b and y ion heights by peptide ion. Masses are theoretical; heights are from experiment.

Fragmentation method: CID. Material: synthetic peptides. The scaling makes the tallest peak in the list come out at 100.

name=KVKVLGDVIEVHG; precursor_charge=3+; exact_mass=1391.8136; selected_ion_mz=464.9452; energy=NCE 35
        M/Z  norm. int.  annotation
===================================
   1037.563           2         y10
    952.619           1          b9
    938.494           2          y9
    839.535          10          b8
    825.410           9          y8
    768.389           4          y7
    740.466          11          b7
    659.398           2       b12++
    653.362          20          y6
    632.867          52       y12++
    625.440           5          b6
    590.869          15       b11++
    583.332          18       y11++
    568.418           9          b5
    554.293         100          y5
    541.334          23       b10++
    519.285           2       y10++
    476.813           3        b9++
    455.334          12          b4
    441.209          51          y4
    420.271          25        b8++
    413.209           4        y8++
    384.698           2        y7++
    370.737          26        b7++
    356.266           4          b3
    327.184           9        y6++
    313.223           7        b6++
    312.167          31          y3
    284.713           3        b5++
    277.650          18        y5++
    228.171           5          b2
    213.098          19          y2

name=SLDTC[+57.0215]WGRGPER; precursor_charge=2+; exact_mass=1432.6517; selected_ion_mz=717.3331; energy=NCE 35
        M/Z  norm. int.  annotation
===================================
   1259.547          10         b11
   1033.452           2          b9
    976.431           7          b8
    673.817           1       y11++
    671.358           6          y6
    617.275           6       y10++
    559.762         100        y9++
    509.238           2        y8++
    458.236          10          y4
    429.222           1        y7++
    417.198           1          b4
    401.214           1          y3

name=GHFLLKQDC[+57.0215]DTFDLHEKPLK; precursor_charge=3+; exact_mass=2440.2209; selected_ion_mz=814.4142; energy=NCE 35
        M/Z  norm. int.  annotation
===================================
   1745.816           2         y14
   1690.789           2         b14
   1577.705          10         b13
   1502.731           4         y12
   1462.678           4         b12
   1342.700           4         y11
   1315.610           2         b11
   1227.673           9         y10
   1214.562          29         b10
   1148.065          61       b19++
   1126.625          16          y9
   1124.078         100       y18++
   1099.535           6          b9
   1091.523           5       b18++
   1050.543          71       y17++
   1042.997          37       b17++
    994.001          48       y16++
    979.557          48          y8
    978.949          39       b16++
    939.505          20          b8
    937.459          59       y15++
    914.428          20       b15++
    873.412          23       y14++
    864.530          55          y7
    845.898          20       b14++
    824.478           5          b7
    789.356          40       b13++
    751.446          50          y6
    731.843           9       b12++
    696.419          11          b6
    671.854           9       y11++
    658.309           6       b11++
    614.387          49          y5
    607.785          10       b10++
    568.324          41          b5
    563.816           5        y9++
    550.271           5        b9++
    490.282           5        y8++
    485.345          22          y4
    470.256           1        b8++
    455.240          18          b4
    432.769          12        y7++
    376.227           5        y6++
    357.250          22          y3
    342.156          32          b3

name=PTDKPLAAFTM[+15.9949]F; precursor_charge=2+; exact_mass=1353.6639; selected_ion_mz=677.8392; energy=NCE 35
        M/Z  norm. int.  annotation
===================================
   1257.618           4         y11
   1189.592           2         b11
   1156.571          13         y10
   1042.557          49         b10
   1041.544           9          y9
    941.509          74          b9
    913.449          31          y8
    816.396           3          y7
    794.441         100          b8
    723.404          63          b7
    703.312          26          y6
    652.366          26          b6
    632.275          34          y5
    629.313           8       y11++
    595.300          39       b11++
    578.789           2       y10++
    561.238          48          y4
    539.282           6          b5
    521.276          18        y9++
    471.258           7        b9++
    442.230          26          b4
    414.169          34          y3
    397.724           3        b8++
    314.135          14          b3
    313.122          31          y2

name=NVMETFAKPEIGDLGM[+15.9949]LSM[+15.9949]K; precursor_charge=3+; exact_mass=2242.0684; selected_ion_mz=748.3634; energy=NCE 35
        M/Z  norm. int.  annotation
===================================
   1432.678           1         b13
   1322.633           1         y12
   1260.629           2         b11
   1147.545           3         b10
   1048.989           7       b19++
   1018.503           2          b9
   1015.486         100       y18++
    983.454          10          y9
    975.471           5       b18++
    949.966          32       y17++
    931.955           5       b17++
    926.432           5          y8
    921.450           7          b8
    885.444          27       y16++
    875.413           2       b16++
    834.920          18       y15++
    811.405           6          y7
    801.895           1       b15++
    793.355           7          b7
    773.385           7       b14++
    761.386          18       y14++
    725.868          10       y13++
    722.318           8          b6
    716.842           8       b13++
    698.321          31          y6
    661.820          27       y12++
    659.329           6       b12++
    641.300           5          y5
    613.294           2       y11++
    575.249           6          b5
    574.276           2       b10++
    548.772           3       y10++
    494.264           4          y4
    492.230           4        y9++
    474.202           5          b4
    381.180           4          y3
    345.159           5          b3
    294.148           2          y2
    214.119           1          b2